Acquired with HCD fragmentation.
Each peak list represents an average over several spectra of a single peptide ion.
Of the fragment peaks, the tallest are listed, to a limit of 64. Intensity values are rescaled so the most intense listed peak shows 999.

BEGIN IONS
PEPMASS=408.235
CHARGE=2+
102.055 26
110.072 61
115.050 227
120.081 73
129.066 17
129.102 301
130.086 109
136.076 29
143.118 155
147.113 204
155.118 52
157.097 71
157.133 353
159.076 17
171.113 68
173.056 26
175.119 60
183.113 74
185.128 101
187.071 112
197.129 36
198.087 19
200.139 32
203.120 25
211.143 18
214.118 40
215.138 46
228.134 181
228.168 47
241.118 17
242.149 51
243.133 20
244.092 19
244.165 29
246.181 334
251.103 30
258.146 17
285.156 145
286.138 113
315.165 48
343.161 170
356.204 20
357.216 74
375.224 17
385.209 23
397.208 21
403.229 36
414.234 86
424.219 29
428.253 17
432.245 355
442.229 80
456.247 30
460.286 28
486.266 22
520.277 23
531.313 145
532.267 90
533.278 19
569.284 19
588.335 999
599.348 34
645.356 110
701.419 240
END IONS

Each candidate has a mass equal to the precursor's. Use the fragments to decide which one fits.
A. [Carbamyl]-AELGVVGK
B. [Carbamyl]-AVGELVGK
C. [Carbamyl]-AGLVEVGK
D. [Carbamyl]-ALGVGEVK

Answer: D
Matching b and y ions: 4 for A, 4 for B, 6 for C and 10 for D.

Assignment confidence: confident
Peaks accounted for: 102.055 [imm. E], 115.050 [b1], 129.102 [y1-H2O], 130.086 [y1-NH3], 143.118 [LG-CO internal], 147.113 [y1], 157.097 [GV internal], 159.076 [GE-CO internal], 171.113 [LG internal], 187.071 [GE internal], 200.139 [a2], 214.118 [GVG internal], 228.134 [b2], 228.168 [y2-H2O], 246.181 [y2], 285.156 [b3], 286.138 [VGE internal], 343.161 [GVGE internal], 357.216 [y3-H2O], 375.224 [y3], 385.209 [VGEV internal], 414.234 [y4-H2O], 432.245 [y4], 531.313 [y5], 588.335 [y6], 701.419 [y7]